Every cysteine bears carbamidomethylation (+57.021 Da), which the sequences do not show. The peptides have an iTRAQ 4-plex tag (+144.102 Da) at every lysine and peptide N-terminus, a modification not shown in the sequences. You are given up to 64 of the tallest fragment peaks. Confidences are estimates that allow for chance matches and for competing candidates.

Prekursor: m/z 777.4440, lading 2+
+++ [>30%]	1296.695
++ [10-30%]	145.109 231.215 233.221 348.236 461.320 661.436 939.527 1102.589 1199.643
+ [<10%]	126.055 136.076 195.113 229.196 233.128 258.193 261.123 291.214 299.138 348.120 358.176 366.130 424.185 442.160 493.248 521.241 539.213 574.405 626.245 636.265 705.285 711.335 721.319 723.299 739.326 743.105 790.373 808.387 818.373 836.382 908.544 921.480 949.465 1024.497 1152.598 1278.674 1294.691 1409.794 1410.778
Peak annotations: 1296.695 y10, 1199.643 y9, 348.236 y2, 661.436 y5, 939.527 y7, 461.320 y3, 145.109 intact tag, 1102.589 y8, 233.128 PY-28 internal, 636.265 PPYYD internal, 261.123 PY internal, 136.076 imm. Y, 574.405 y4, 291.214 y1, 539.213 PYYD internal, 358.176 PPY internal, 521.241 PPYY internal, 723.299 PPYYDS internal, 258.193 b1, 626.245 PYYDS internal, 739.326 PYYDSL internal, 424.185 PYY internal, 1278.674 y10-18, 366.130 YDS internal, 442.160 YYD internal, 195.113 PP internal, 348.120 YDS-18 internal
Leading candidate: IPPYYDSLIGK
Match probability: 99%
Mods: only the fixed ones | Formula: C69[13C]6H116N14[15N]2O19 | Mass error: -0.7 ppm | Backbone bonds with an ion: 9 of 10 | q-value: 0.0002 | Neutral mass: 1552.873 Da | Residues the ladder does not order: Y5-D6

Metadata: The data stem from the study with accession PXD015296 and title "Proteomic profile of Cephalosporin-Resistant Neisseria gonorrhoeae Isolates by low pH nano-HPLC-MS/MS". Material from Neisseria gonorrhoeae was analysed. Experimental condition: material: cells; medium: GC agar; time: 20 h growth; extract: whole-cell lysate, tryptic peptides; itraq channels: reference strain ATCC 49226 (114) and three cephalosporin-resistant clinical isolates (115, 116, 117). Proteolysis was carried out with trypsin. The data come from Q Exactive.